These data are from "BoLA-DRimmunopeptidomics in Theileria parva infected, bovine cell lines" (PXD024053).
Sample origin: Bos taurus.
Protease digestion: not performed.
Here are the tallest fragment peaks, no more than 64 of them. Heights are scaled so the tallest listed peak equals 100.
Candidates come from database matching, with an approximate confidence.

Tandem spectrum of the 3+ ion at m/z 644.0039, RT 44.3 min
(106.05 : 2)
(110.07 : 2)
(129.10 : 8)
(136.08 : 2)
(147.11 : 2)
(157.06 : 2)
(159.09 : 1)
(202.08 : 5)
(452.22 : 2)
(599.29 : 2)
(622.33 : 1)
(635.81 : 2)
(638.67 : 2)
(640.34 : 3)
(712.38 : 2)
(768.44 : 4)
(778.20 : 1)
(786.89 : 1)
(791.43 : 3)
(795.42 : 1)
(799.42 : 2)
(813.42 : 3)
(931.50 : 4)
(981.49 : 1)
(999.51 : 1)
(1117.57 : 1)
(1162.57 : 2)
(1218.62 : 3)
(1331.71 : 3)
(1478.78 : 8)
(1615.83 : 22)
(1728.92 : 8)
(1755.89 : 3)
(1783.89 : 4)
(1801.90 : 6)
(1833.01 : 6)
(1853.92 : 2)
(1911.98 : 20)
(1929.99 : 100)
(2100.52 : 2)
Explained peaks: 110.07 (imm H); 129.10 (y1-H2O); 136.08 (imm Y); 147.11 (y1); 159.09 (imm W); 202.08 (b2); 452.22 (b4); 599.29 (b5); 622.33 (y5-H2O); 640.34 (y5); 712.38 (b6); 768.44 (y6); 795.42 (b7-H2O); 799.42 (y12-H2O++); 813.42 (b7); 931.50 (y7); 981.49 (b8-H2O); 999.51 (b8); 1117.57 (y8); 1162.57 (b9); 1218.62 (y9); 1331.71 (y10); 1478.78 (y11); 1615.83 (y12); 1728.92 (y13); 1755.89 (a14); 1783.89 (b14); 1929.99 (parent)
Rank 1: SNIHFITWYKENLHK - confident, 99%
Mods: none
Elemental formula: C91H132N24O23
Explained intensity: 81%
Backbone bonds with an ion: 10 of 14
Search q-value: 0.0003